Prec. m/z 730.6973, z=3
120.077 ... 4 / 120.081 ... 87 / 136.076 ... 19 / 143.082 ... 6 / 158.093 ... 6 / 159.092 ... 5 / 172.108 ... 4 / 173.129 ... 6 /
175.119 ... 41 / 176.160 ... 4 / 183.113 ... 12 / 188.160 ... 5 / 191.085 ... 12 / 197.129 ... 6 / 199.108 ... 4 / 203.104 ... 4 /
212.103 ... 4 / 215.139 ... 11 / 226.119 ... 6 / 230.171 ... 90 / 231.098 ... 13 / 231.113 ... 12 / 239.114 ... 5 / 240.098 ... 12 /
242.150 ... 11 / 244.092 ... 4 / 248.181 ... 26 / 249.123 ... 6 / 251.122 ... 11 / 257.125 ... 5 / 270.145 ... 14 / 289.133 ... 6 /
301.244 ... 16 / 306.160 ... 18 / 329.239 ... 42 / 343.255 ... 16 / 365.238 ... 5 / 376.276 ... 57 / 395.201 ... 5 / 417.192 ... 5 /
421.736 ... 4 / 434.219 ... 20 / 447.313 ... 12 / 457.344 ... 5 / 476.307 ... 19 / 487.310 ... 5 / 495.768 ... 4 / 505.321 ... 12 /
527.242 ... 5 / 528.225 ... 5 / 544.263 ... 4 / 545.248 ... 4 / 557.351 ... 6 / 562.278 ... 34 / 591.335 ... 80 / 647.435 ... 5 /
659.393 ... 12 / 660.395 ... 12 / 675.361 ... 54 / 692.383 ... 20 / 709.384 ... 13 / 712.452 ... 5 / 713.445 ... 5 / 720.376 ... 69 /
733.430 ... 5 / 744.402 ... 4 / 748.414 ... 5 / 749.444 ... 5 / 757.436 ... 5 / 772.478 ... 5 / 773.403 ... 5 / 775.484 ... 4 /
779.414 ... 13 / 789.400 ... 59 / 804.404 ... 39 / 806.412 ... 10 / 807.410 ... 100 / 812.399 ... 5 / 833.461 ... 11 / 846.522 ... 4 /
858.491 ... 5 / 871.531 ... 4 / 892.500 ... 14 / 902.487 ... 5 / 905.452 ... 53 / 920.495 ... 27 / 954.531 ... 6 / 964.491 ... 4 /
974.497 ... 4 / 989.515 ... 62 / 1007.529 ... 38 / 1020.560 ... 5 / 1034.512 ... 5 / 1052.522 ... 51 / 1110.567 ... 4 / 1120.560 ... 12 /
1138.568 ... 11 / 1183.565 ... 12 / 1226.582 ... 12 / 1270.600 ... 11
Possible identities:
1. (tmt)-VFDESLSMFTELQQMR (near certain)
Chemical formula: C93[13C]4H153N22[15N]O30S2 | Monoisotopic mass: 2189.0700 Da | Mass error: +0.0 ppm | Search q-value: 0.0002 | From protein: Peptidylprolyl isomerase domain and WD repeat-containing protein 1 (PPWD1, Q96BP3) | Protein's organism: Homo sapiens | Order not fixed by the main ion series: none
Marked peaks:
175.119	y1
306.160	y2
434.219	y3
562.278	y4
675.361	y5
804.404	y6
905.452	y7
1052.522	y8
1183.565	y9
1270.600	y10
329.239	b1
476.307	b2
591.335	b3
720.376	b4
807.410	b5
920.495	b6
1007.529	b7
1138.568	b8
158.093	y1-17
289.133	y2-17
417.192	y3-17
544.263	y4-18
545.248	y4-17
1034.512	y8-18
789.400	b5-18
902.487	b6-18
989.515	b7-18
1120.560	b8-18
301.244	a1
692.383	a4
779.414	a5
892.500	a6
1110.567	a8
203.104	internal TE-28
231.098	internal TE
231.113	internal FT-18
242.150	internal LQ
249.123	internal FT
257.125	internal QQ
120.081	imm(F)
230.171	whole tag

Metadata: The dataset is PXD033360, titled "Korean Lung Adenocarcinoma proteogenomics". The analysed material came from Homo sapiens. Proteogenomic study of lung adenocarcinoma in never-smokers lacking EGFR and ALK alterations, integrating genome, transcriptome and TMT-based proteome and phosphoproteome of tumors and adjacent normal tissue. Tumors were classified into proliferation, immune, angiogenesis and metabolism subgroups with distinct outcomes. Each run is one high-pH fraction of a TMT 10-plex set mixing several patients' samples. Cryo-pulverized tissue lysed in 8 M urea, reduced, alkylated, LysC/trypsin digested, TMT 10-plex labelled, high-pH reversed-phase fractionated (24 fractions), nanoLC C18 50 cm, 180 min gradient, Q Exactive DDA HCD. The sample: material: lung tissue; clinical group: never-smoker lung adenocarcinoma without EGFR or ALK alteration; extract: tryptic peptides, high-pH reversed-phase fraction, global proteome; fraction: 1. Protease used: trypsin. Note that the data were acquired on Q Exactive with HCD fragmentation.